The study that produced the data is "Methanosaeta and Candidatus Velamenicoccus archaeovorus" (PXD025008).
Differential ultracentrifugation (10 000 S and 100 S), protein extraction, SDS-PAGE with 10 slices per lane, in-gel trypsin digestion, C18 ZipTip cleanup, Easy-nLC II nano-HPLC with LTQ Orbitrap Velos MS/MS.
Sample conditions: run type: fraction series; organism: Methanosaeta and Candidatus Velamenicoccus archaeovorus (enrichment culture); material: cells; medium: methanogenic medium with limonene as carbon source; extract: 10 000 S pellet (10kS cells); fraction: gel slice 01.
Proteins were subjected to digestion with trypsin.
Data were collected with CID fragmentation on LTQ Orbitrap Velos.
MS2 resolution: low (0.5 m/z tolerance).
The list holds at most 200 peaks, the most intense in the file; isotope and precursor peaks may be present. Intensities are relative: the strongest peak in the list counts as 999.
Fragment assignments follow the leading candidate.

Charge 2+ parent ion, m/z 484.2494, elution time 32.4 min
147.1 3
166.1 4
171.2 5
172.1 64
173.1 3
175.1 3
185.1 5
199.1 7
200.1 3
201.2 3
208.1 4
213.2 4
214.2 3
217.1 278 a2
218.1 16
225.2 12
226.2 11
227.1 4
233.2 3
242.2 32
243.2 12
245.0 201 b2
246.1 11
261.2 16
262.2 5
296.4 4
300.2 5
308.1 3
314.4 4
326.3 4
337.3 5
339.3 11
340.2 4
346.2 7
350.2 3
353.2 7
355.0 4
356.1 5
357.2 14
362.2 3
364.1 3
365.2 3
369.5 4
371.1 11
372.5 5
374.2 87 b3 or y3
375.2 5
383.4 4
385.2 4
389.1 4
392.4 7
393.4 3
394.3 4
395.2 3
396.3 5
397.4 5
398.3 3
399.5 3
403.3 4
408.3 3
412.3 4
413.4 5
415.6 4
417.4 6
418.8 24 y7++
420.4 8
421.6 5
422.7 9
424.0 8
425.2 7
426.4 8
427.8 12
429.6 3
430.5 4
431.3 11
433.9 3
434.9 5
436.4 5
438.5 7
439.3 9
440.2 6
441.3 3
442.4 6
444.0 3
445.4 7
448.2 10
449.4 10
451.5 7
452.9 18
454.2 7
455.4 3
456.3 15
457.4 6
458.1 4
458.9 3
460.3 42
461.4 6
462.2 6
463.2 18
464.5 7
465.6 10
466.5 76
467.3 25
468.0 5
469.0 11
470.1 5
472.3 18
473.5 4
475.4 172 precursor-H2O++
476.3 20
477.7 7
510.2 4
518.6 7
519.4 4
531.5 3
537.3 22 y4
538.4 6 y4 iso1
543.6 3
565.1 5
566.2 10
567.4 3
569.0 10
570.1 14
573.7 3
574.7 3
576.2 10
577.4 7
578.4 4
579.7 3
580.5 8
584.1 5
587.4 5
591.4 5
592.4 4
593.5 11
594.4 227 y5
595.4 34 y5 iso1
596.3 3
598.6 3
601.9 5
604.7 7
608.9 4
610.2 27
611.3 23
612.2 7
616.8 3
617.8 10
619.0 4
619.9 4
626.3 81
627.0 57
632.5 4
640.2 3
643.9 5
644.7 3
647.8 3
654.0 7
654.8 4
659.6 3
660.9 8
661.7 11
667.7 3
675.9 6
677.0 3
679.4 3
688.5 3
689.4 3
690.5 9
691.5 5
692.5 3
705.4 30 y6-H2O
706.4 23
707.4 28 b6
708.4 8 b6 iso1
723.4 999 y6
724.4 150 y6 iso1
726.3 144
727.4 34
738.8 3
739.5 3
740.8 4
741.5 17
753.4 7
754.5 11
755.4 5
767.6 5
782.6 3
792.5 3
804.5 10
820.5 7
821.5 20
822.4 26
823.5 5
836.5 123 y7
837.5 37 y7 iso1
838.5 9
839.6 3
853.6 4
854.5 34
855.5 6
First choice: MIEGYLNK
Probability: 99%
Mods: none; Elemental formula: C43H70N10O13S; Calculated mass: 966.4845 Da; Error: -0.2 ppm; Precursor neutral mass: 966.484 Da